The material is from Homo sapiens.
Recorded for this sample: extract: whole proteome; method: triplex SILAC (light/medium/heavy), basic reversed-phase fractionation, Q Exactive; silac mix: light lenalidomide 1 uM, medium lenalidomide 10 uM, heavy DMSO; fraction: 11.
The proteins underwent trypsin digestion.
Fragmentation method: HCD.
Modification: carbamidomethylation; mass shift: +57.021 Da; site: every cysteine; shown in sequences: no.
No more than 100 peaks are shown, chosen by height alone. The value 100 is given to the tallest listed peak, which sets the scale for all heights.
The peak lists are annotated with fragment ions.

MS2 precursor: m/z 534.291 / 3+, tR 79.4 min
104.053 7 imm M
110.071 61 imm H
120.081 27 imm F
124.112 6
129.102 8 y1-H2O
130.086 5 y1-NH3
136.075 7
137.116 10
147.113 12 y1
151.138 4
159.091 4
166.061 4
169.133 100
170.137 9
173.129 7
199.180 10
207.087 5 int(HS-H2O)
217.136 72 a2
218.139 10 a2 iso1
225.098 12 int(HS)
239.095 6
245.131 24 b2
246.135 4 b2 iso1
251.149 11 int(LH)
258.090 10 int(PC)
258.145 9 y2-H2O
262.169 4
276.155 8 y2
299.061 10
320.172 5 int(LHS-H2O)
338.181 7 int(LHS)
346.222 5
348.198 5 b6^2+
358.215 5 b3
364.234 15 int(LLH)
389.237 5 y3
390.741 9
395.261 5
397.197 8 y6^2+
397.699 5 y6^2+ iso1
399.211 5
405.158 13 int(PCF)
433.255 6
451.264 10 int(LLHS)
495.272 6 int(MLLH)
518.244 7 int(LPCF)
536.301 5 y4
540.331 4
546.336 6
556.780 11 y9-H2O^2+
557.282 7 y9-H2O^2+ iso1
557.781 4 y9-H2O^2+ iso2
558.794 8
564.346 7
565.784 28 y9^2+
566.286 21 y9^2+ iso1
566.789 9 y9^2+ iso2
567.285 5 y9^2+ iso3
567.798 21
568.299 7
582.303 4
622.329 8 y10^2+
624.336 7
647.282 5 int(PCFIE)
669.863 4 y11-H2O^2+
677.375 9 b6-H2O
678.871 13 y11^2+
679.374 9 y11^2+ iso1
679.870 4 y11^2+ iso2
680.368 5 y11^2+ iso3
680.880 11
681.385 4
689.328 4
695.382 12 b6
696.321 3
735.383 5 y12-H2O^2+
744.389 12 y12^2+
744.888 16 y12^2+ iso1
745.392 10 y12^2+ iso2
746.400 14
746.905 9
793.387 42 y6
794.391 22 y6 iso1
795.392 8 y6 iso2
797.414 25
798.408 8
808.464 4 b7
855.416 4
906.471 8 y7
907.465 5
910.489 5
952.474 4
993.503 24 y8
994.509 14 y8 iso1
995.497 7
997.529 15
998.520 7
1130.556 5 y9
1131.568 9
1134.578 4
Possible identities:
- LMLLHSLPCFIEK [99%]
Modified residues: only the fixed ones
Theoretical neutral mass: 1599.8517 Da
Cleavages seen: 11 of 12
Protein's organism: Homo sapiens
Stretches of unproven order: P8-C9